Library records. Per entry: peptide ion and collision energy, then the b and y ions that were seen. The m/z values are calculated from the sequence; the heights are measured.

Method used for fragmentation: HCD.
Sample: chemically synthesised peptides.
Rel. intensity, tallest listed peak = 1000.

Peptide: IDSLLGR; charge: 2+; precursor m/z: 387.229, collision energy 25
- (175.1190, 30) <y1>
- (229.1183, 300) <b2>
- (232.1404, 100) <y2>
- (316.1503, 70) <b3>
- (345.2245, 250) <y3>
- (429.2344, 10) <b4>
- (458.3085, 110) <y4>
- (545.3406, 1000) <y5>
- (660.3675, 880) <y6>

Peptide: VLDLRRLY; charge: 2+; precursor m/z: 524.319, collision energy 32
- (182.0812, 100) <y1>
- (213.1598, 50) <b2>
- (328.1867, 30) <b3>
- (360.7294, 1000) <y5++>
- (377.2401, 150) <b6++>
- (418.2429, 80) <y6++>
- (451.2664, 30) <y3>
- (474.7849, 40) <y7++>
- (835.4785, 50) <y6>

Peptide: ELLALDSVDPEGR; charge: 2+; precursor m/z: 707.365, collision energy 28
- (232.1404, 80) <y2>
- (243.1339, 500) <b2>
- (356.2180, 300) <b3>
- (427.2551, 320) <b4>
- (458.2358, 730) <y4>
- (494.2407, 40) <y9++>
- (540.3392, 60) <b5>
- (573.2627, 270) <y5>
- (586.3013, 70) <y11++>
- (655.3661, 30) <b6>
- (672.3311, 130) <y6>
- (742.3981, 20) <b7>
- (759.3632, 420) <y7>
- (874.3901, 1000) <y8>
- (956.4935, 20) <b9>
- (987.4742, 690) <y9>
- (1058.5112, 590) <y10>
- (1171.5953, 220) <y11>

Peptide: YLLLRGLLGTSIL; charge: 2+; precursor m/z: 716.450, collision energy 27
- (132.1019, 100) <y1>
- (245.1860, 410) <y2>
- (277.1547, 340) <b2>
- (332.2180, 40) <y3>
- (390.2387, 120) <b3>
- (471.8104, 70) <b8++>
- (490.2871, 70) <y5>
- (500.3211, 70) <b9++>
- (550.8450, 90) <b10++>
- (594.3610, 160) <b11++>
- (603.3712, 90) <y6>
- (659.4239, 150) <b5>
- (716.4454, 730) <b6>
- (829.5294, 340) <b7>
- (929.5778, 90) <y9>
- (942.6135, 710) <b8>
- (999.6349, 190) <b9>
- (1042.6619, 140) <y10>
- (1100.6826, 290) <b10>
- (1155.7460, 270) <y11>
- (1187.7147, 1000) <b11>
- (1300.7987, 160) <b12>

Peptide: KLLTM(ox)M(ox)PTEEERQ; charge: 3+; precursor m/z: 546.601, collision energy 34
- (147.0764, 170) <y1>
- (242.1863, 140) <b2>
- (302.1804, 290) <b5++>
- (303.1775, 220) <y2>
- (355.2704, 220) <b3>
- (375.6981, 180) <b6++>
- (432.2201, 460) <y3>
- (444.7065, 300) <y7++>
- (456.3181, 190) <b4>
- (474.7483, 70) <b8++>
- (518.2242, 50) <y8++>
- (561.2627, 670) <y4>
- (591.7419, 30) <y9++>
- (603.3535, 510) <b5>
- (642.2657, 20) <y10++>
- (690.3053, 1000) <y5>
- (746.3627, 30) <b12++>
- (750.3889, 230) <b6>
- (791.3530, 360) <y6>
- (888.4058, 870) <y7>
- (948.4893, 20) <b8>
- (1035.4412, 40) <y8>

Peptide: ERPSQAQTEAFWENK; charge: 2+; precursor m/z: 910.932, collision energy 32
- (147.1128, 260) <y1>
- (261.1557, 1000) <y2>
- (286.1510, 280) <b2>
- (390.1983, 280) <y3>
- (449.7225, 60) <b8++>
- (470.2358, 20) <b4>
- (514.2438, 140) <b9++>
- (549.7623, 220) <b10++>
- (576.2776, 420) <y4>
- (598.2944, 80) <b5>
- (623.2966, 60) <b11++>
- (669.3315, 100) <b6>
- (716.3362, 120) <b12++>
- (723.3461, 160) <y5>
- (768.3599, 40) <y13++>
- (780.8575, 60) <b13++>
- (794.3832, 140) <y6>
- (797.3900, 220) <b7>
- (846.4105, 80) <y14++>
- (898.4377, 100) <b8>
- (923.4258, 40) <y7>
- (1024.4734, 60) <y8>
- (1027.4803, 420) <b9>
- (1098.5175, 500) <b10>
- (1223.5691, 20) <y10>
- (1245.5858, 840) <b11>
- (1431.6652, 340) <b12>
- (1535.7125, 80) <y13>
- (1560.7078, 380) <b13>
- (1674.7507, 60) <b14>

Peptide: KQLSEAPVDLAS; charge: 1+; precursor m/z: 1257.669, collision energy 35
- (177.0870, 20) <y2>
- (257.1608, 120) <b2>
- (370.2449, 210) <b3>
- (405.1980, 20) <y4>
- (457.2769, 110) <b4>
- (586.3195, 280) <b5>
- (601.3192, 350) <y6>
- (657.3566, 1000) <b6>
- (672.3563, 120) <y7>
- (754.4094, 90) <b7>
- (853.4778, 190) <b8>
- (968.5048, 300) <b9>
- (1081.5887, 160) <b10>
- (1152.6259, 150) <b11>

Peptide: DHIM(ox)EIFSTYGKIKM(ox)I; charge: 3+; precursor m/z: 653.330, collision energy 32
- (127.0502, 20) <b2++>
- (132.1019, 140) <y1>
- (253.0931, 1000) <b2>
- (279.1373, 290) <y2>
- (321.6312, 120) <b5++>
- (324.7093, 30) <y5++>
- (353.2200, 50) <y6++>
- (366.1772, 380) <b3>
- (378.1733, 100) <b6++>
- (407.2323, 230) <y3>
- (434.7517, 150) <y7++>
- (451.7075, 50) <b7++>
- (485.2755, 100) <y8++>
- (495.2235, 60) <b8++>
- (513.2126, 210) <b4>
- (520.3163, 130) <y4>
- (528.7916, 90) <y9++>
- (602.3257, 70) <y10++>
- (642.2552, 800) <b5>
- (658.8678, 20) <y11++>
- (705.4327, 400) <y6>
- (723.3891, 20) <y12++>
- (755.3392, 730) <b6>
- (776.3792, 100) <b13++>
- (796.9068, 40) <y13++>
- (840.4267, 80) <b14++>
- (853.4488, 50) <y14++>
- (868.4961, 270) <y7>
- (902.4077, 200) <b7>
- (969.5438, 120) <y8>
- (989.4397, 60) <b8>
- (1056.5758, 160) <y9>

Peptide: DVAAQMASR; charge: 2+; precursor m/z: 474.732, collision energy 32
- (175.1190, 1000) <y1>
- (215.1026, 400) <b2>
- (262.1510, 190) <y2>
- (286.1397, 250) <b3>
- (333.1881, 160) <y3>
- (464.2286, 300) <y4>
- (592.2872, 340) <y5>
- (663.3243, 440) <y6>
- (734.3614, 930) <y7>

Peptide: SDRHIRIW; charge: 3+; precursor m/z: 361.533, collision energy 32
- (203.0663, 80) <b2>
- (205.0972, 390) <y1>
- (248.6168, 240) <b4++>
- (318.1812, 140) <y2>
- (359.1674, 640) <b3>
- (362.7163, 190) <y5++>
- (383.2094, 660) <b6++>
- (439.7514, 100) <b7++>
- (440.7668, 450) <y6++>
- (474.2823, 830) <y3>
- (496.2263, 660) <b4>
- (498.2803, 550) <y7++>
- (587.3664, 1000) <y4>
- (609.3104, 220) <b5>
- (724.4253, 210) <y5>

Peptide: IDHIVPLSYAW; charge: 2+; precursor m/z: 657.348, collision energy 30
- (205.0972, 1000) <y1>
- (276.1343, 520) <y2>
- (338.1949, 30) <b6++>
- (366.1772, 250) <b3>
- (438.2529, 80) <b8++>
- (439.1976, 20) <y3>
- (479.2613, 360) <b4>
- (519.7845, 40) <b9++>
- (555.3031, 20) <b10++>
- (578.3297, 780) <b5>
- (675.3824, 30) <b6>
- (736.3665, 90) <y6>
- (788.4665, 80) <b7>
- (875.4985, 250) <b8>
- (1038.5619, 100) <b9>
- (1109.5990, 180) <b10>

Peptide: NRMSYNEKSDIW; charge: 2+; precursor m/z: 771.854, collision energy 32
- (205.0972, 100) <y1>
- (271.1513, 60) <b2>
- (318.1812, 60) <y2>
- (402.1918, 30) <b3>
- (489.2238, 70) <b4>
- (512.2375, 50) <b8++>
- (555.7535, 140) <b9++>
- (613.2670, 1000) <b10++>
- (648.3351, 30) <y5>
- (652.2872, 160) <b5>
- (669.8090, 180) <b11++>
- (766.3301, 170) <b6>
- (895.3727, 440) <b7>
- (1023.4677, 180) <b8>
- (1110.4996, 20) <b9>
- (1225.5266, 120) <b10>

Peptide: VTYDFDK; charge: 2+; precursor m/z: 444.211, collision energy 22
- (147.1128, 20) <y1>
- (201.1234, 390) <b2>
- (262.1397, 20) <y2>
- (344.1529, 30) <y5++>
- (394.6767, 50) <y6++>
- (409.2082, 60) <y3>
- (524.2351, 90) <y4>
- (687.2985, 1000) <y5>
- (788.3461, 580) <y6>